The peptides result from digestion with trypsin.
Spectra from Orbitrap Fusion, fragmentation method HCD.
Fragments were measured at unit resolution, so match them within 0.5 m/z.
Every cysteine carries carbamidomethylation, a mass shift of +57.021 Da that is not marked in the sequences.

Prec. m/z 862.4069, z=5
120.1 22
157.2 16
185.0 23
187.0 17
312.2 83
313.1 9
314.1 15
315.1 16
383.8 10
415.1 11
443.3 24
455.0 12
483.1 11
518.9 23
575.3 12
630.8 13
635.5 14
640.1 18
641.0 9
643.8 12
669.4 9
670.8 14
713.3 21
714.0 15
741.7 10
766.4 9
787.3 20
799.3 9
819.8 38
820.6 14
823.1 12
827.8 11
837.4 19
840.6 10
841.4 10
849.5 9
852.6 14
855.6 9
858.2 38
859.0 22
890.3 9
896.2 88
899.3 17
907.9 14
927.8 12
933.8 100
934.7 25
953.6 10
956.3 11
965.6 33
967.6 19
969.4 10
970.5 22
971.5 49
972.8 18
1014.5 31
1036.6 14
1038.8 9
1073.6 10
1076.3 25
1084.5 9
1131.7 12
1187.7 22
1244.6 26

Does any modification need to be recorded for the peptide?
Negative.

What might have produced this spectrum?
IAEEPEDGEIGEQILLDGDREGEGLAFFEIAGAAHSDDHR
How sure: almost certain
Runners-up: -

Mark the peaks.
120.1,immonium F
157.2,a2 or y1-H2O
312.2,y2
314.1,b3
443.3,b4
455.0,y8++
518.9,y10++
575.3,y11++
640.1,y12++
669.4,b6
766.4,y6
819.8,y23+++
837.4,y7
896.2,y25+++
933.8,y26+++
965.6,y9
970.5,b9
971.5,y27+++
1036.6,y10

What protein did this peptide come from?
S9 family peptidase (KEC54_02070, A0AAX3WHZ9), residues 129 to 168 (shared; other genes: 1).

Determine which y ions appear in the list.
y2, y6, y7, y8, y9, y10, y11, y12, y23, y25, y26 and y27.

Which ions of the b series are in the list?
b3, b4, b6 and b9.

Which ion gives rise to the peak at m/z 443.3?
The identity of the m/z 443.3 peak is b4: the first 4 residues (IAEE), charge 1+.